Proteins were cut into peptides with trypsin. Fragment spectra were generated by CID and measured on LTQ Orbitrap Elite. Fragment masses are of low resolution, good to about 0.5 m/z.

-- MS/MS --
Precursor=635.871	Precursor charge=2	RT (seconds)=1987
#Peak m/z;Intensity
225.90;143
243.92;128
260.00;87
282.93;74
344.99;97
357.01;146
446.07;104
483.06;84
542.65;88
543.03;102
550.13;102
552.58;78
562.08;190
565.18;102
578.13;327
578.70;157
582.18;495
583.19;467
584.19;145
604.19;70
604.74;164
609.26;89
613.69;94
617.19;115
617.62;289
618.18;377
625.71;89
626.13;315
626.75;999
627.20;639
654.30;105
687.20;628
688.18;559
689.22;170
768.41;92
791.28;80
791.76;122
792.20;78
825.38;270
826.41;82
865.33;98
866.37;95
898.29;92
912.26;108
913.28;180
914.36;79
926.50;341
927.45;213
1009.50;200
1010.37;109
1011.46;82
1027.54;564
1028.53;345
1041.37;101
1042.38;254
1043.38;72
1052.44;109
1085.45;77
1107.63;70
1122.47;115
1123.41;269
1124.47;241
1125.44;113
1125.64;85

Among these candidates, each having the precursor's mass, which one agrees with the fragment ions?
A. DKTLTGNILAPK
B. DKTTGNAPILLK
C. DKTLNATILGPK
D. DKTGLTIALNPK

Answer B: DKTTGNAPILLK. Matched ions (b and y): 7 for A, 16 for B, 6 for C and 8 for D.

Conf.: 99%
Marked peaks:
- y_2, 260.00
- y_6, 654.30
- y_7, 768.41
- y_8, 825.38
- y_9, 926.50
- y_10, 1027.54
- y_11^2, 578.13
- b_2, 243.92
- b_3, 344.99
- b_4, 446.07
- b_6, 617.19
- b_9, 898.29
- y_10-H2O, 1009.50
- b_2-H2O, 225.90
- b_11-NH3, 1107.63
- p-H2O^2, 626.75
- y_8 M+1, 826.41
- y_9 M+1, 927.45
- y_10-H2O M+1, 1010.37
- y_10 M+1, 1028.53